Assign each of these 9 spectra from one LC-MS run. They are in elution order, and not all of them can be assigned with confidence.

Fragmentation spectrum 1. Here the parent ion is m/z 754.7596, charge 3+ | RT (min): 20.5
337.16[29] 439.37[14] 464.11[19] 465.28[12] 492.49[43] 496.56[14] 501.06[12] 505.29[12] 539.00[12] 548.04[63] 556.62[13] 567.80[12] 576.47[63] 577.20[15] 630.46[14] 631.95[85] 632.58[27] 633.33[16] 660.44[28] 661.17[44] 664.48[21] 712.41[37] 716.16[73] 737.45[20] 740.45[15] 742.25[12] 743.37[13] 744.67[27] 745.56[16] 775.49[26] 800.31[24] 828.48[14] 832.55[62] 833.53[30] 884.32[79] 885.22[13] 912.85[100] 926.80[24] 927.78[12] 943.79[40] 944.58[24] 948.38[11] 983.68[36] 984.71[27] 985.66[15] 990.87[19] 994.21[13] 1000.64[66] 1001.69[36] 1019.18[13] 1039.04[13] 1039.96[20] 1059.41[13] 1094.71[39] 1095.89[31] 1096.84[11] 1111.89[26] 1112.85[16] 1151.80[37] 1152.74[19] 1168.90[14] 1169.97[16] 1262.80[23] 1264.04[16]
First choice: no reliable match

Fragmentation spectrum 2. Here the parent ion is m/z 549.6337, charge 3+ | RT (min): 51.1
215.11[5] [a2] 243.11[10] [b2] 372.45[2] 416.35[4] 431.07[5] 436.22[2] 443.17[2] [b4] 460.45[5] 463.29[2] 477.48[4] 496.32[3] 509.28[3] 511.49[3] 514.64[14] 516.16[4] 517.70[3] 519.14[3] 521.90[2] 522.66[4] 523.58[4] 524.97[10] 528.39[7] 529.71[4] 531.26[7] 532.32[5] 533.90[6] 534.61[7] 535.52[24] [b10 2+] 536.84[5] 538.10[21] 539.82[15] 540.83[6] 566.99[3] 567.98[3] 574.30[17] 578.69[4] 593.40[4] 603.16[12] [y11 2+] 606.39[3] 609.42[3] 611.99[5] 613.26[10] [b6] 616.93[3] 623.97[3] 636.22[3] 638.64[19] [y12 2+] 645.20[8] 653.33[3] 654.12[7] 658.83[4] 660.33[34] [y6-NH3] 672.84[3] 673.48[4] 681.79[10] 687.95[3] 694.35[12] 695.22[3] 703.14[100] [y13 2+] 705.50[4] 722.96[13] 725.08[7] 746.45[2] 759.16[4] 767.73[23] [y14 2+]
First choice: IEEALGDK[+43.0058]AVFAGRK - 80%

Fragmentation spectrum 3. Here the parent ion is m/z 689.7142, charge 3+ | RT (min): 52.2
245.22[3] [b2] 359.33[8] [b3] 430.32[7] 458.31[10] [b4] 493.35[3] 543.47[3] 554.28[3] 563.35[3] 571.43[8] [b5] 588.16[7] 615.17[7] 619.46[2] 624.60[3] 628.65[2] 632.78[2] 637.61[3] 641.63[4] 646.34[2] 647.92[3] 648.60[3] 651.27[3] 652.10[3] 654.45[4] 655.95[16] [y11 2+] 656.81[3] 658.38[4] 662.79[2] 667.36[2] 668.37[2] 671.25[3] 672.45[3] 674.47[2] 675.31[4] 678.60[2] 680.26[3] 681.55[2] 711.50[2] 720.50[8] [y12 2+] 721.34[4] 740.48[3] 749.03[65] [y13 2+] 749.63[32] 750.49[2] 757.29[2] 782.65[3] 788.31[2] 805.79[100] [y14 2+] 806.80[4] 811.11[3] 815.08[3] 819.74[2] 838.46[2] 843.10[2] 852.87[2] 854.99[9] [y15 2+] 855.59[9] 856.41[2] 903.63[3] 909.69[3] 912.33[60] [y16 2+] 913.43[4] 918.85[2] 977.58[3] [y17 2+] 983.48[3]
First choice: IMNVIGEPIDERGPIK[+57.0215]TK - 50%; IMNVIGEPIDE[+57.0215]RGPIKTK - 10%; IMNVIGEPIDERGPIKTK[+57.0215] - 5%
The fragments leave the site open.

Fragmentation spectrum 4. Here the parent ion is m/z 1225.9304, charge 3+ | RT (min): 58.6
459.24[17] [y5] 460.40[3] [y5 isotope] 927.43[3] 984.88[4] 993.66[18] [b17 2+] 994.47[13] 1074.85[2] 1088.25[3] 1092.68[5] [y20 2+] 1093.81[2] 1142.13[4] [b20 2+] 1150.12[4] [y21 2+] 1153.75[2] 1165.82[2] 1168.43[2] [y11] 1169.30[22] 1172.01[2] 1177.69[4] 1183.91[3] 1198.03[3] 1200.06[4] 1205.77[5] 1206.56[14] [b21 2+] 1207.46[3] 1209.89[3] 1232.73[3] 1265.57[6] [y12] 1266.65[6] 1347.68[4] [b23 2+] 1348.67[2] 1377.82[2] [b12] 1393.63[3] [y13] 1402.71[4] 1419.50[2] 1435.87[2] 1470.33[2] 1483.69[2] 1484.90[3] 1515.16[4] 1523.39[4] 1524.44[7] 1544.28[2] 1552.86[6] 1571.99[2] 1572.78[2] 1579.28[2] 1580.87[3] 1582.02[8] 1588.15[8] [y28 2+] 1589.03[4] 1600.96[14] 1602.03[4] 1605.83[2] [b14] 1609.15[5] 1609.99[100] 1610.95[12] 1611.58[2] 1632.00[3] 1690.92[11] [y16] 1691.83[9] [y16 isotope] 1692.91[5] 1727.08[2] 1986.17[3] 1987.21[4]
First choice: GDNQSPIELH[+57.0215]TKDIKHDPSLQPWSASYDPGSAK - 10%; GDNQSPIELHTK[+57.0215]DIKHDPSLQPWSASYDPGSAK - 10%; [+57.0215]-GDNQSPIELHTKDIKHDPSLQPWSASYDPGSAK - 10%; GDNQSPIE[+57.0215]LHTKDIKHDPSLQPWSASYDPGSAK - 5%
The fragments leave the site open.

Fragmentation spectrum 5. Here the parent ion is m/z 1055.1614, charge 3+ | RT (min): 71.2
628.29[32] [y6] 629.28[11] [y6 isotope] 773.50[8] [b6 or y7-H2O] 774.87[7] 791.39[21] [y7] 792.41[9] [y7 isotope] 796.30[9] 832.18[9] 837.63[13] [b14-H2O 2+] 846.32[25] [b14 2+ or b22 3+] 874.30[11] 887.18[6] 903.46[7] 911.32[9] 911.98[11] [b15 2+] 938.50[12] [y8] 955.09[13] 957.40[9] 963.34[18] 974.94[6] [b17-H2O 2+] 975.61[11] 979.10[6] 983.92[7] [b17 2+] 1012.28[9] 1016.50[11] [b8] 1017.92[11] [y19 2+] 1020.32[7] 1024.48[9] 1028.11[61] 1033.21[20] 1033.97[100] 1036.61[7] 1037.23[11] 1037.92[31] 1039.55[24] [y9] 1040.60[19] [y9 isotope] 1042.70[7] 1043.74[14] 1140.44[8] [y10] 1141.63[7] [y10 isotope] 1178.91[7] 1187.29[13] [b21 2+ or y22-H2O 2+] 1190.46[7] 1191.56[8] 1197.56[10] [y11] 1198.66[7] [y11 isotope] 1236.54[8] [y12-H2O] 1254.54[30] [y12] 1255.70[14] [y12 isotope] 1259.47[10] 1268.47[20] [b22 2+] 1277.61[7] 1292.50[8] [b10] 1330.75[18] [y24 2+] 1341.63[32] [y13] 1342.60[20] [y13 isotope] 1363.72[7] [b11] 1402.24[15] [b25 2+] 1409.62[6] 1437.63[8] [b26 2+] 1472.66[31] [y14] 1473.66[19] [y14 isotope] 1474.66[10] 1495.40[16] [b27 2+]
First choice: C[+57.0215]DIDIRKDLYAN[+0.9840]NVMSGGTTM[+15.9949]YPGIADR - 45%; C[+57.0215]DIDIRKDLYANN[+0.9840]VMSGGTTM[+15.9949]YPGIADR - 30%; C[+57.0215]DIDIRKDLYANNVMSGGTTM[+15.9949]YPGIADR at M+1 - 5%

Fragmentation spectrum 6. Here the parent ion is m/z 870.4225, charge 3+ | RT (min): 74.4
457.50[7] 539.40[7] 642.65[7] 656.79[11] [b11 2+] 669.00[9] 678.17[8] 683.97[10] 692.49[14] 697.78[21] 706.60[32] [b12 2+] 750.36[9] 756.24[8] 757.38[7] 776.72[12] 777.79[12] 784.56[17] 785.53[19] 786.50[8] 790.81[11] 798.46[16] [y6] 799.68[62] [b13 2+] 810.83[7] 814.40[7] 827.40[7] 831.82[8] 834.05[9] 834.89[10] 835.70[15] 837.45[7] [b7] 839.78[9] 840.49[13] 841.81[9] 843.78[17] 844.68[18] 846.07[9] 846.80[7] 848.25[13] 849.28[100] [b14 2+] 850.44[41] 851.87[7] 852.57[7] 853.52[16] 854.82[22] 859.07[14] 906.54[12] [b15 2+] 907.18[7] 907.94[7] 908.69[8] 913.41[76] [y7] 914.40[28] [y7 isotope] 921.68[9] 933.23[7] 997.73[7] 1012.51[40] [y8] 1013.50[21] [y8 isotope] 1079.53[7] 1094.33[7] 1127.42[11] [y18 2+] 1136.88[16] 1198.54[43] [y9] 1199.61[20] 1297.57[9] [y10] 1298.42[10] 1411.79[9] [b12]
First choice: GIWHNDNKSFLVWVN[+0.9840]EEDHLR - 90%
Monoisotopic mass: 2608.2459 Da | Bonds covered: 7 of 20 | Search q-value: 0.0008 | Source protein: Creatine kinase M-type (Ckm, P07310) | Location: 216-236

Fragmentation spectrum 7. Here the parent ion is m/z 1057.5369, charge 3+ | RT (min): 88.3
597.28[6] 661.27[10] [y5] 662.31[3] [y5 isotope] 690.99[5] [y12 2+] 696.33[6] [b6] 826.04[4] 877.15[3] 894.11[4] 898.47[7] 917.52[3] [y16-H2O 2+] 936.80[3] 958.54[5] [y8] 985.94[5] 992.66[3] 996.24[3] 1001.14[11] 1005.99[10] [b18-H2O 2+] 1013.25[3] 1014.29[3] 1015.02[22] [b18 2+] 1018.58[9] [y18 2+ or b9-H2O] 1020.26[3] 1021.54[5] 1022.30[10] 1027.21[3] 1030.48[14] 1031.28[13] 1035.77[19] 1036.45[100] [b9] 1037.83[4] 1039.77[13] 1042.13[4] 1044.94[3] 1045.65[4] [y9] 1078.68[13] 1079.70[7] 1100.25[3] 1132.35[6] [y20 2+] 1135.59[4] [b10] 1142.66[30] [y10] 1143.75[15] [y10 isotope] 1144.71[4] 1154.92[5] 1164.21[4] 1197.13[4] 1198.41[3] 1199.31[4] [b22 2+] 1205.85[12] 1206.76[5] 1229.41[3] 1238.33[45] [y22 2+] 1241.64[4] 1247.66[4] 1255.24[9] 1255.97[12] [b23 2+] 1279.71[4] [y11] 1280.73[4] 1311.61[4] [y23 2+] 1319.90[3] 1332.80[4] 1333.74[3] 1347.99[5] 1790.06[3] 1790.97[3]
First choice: TNFDAFPDKVAIQLN[+0.9840]DTHPSLAIPELM[+15.9949]R - 55%; TNFDAFPDKVAIQ[+0.9840]LNDTHPSLAIPELM[+15.9949]R - 35%
The fragments leave the site open.

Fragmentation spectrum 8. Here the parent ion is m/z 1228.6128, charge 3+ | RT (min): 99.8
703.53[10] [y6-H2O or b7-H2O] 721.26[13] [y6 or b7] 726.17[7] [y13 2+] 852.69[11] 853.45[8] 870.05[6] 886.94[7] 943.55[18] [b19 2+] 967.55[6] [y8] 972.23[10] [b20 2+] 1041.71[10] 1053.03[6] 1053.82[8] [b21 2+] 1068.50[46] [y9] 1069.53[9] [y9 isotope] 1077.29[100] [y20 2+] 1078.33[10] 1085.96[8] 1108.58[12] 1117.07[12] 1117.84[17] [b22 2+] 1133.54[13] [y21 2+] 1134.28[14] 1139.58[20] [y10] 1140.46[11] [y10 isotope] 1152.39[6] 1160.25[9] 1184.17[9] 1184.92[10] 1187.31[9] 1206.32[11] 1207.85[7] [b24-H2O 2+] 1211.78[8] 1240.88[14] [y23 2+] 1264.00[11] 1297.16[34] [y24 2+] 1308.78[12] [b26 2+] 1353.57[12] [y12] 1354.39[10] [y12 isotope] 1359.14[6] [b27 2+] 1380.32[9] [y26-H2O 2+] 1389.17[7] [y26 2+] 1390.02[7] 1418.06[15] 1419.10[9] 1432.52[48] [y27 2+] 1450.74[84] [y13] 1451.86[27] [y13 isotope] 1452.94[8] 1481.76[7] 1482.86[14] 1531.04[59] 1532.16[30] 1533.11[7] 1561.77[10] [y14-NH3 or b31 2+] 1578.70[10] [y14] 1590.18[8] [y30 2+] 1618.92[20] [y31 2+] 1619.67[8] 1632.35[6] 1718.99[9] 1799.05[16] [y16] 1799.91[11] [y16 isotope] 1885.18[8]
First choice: FTQAGSEVSALLGR[+0.9840]IPSAVGYQPTLATDMGTMQER - 35%; FTQAGSEVSALLGRIPSAVGYQ[+0.9840]PTLATDMGTMQER - 20%
The fragments leave the site open.

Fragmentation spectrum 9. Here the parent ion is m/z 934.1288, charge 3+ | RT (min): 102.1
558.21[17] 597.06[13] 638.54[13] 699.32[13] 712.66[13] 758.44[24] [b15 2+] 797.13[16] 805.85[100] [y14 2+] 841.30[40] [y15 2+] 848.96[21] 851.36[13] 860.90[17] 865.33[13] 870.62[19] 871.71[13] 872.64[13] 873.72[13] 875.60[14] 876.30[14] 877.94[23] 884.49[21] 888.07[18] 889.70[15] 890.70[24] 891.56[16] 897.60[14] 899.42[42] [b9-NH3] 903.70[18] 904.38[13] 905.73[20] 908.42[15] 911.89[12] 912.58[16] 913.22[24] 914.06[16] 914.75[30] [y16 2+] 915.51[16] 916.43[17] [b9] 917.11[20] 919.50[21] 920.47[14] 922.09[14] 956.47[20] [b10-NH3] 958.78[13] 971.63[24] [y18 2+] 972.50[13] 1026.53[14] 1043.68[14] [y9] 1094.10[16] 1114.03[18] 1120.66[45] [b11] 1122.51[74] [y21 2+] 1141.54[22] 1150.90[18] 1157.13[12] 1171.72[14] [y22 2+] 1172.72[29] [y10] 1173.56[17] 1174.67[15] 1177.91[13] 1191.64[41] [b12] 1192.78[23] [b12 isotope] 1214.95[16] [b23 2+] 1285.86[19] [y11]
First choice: [+57.0215]-DATNVGDEGGFAPNILENNEALELLK - 30%; D[+57.0215]ATNVGDEGGFAPNILENNEALELLK - 5%
The fragments leave the site open.

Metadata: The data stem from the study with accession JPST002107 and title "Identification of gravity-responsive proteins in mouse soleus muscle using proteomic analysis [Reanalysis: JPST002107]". Biological source: Mus musculus. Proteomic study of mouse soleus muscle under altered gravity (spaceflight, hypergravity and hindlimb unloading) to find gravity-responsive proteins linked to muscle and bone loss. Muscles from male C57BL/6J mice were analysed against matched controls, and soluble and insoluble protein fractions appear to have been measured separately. Soleus muscle proteins, apparently split into soluble and insoluble fractions, tryptic digestion, LC-MS/MS data-dependent acquisition on LTQ Orbitrap Elite; Mascot search against UniProt, 1% FDR; label-free quantification in Progenesis. Enzyme: trypsin. Fragmentation was carried out by CID, with LTQ Orbitrap Elite as the instrument. Expect fragment mass errors of up to 0.5 m/z.